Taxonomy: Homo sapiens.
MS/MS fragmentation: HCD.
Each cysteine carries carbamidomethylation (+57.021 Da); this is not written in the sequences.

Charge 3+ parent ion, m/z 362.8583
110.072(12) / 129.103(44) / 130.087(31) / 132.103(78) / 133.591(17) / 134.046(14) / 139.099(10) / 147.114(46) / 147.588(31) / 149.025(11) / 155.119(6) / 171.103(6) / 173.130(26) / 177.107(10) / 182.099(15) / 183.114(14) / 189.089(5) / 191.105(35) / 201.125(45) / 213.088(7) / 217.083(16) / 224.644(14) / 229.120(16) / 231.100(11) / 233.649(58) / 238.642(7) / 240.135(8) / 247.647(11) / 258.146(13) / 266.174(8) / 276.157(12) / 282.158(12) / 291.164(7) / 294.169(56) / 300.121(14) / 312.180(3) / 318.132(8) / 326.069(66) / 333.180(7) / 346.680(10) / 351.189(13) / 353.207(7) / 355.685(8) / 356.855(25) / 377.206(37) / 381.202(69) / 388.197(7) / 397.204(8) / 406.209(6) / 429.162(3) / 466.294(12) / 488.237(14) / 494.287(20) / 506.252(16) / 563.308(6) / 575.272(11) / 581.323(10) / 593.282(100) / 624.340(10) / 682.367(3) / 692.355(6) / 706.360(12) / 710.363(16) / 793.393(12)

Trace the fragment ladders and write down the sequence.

Precursor m/z = 362.8583, charge = 3+, neutral mass = 1085.553 Da.

y series from the C-terminal end, starting value H2O + H+ (19.018):
y1 147.114: +128.096 = K
y2 276.157: +129.043 = E
y3 377.206: +101.049 = T
y4 506.252: +129.046 = E
y5 593.282: +87.030 = S
y6 706.360: +113.078 = L/I
y7 793.393: +87.033 = S
From the last y ion to the whole peptide (MH+): 293.17 = a gap that could be H + R

b ladder, read from the N-terminal end, beginning with a proton (1.007):
b2 294.169: +293.162 = a gap that could be H + R
b3 381.202: +87.033 = S
b4 494.287: +113.085 = L/I
b5 581.323: +87.036 = S
b6 710.363: +129.040 = E
Whole peptide (MH+, less water) minus the last b ion: 358.19 = a gap (residues unknown)

So far the sequence reads <293.162>SLSETEK, with masses in place of the unread parts. L = Leu or Ile.

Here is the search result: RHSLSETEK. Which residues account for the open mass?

The gap of 293.162 is RH, calculated 293.160.
Total: 1085.547 Da calculated, 1085.553 Da from the precursor.

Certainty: 0.99
Fragment matches: 110.07 imm. H, 129.10 y1-H2O, 130.09 y1-NH3, 147.11 y1, 147.59 b2++, 173.13 int. SL-CO, 182.10 b3-H2O++, 183.11 int. SL-H2O, 189.09 int. SE-CO, 191.11 b3++, 201.13 int. SL, 213.09 int. ET-H2O, 217.08 int. SE, 231.10 int. ET, 238.64 b4-H2O++, 247.65 b4++, 258.15 y2-H2O, 266.17 a2, 276.16 y2, 282.16 b5-H2O++, 291.16 b5++, 294.17 b2, 300.12 int. SET-H2O, 318.13 int. SET, 346.68 b6-H2O++, 353.21 a3, 355.69 b6++, 356.86 parent-H2O+++, 377.21 y3, 381.20 b3, 388.20 y7-H2O++, 397.20 y7++, 406.21 b7++, 466.29 a4, 488.24 y4-H2O, 494.29 b4, 506.25 y4, 563.31 b5-H2O, 575.27 y5-H2O, 581.32 b5, 593.28 y5, 682.37 a6, 692.36 b6-H2O, 706.36 y6, 710.36 b6, 793.39 y7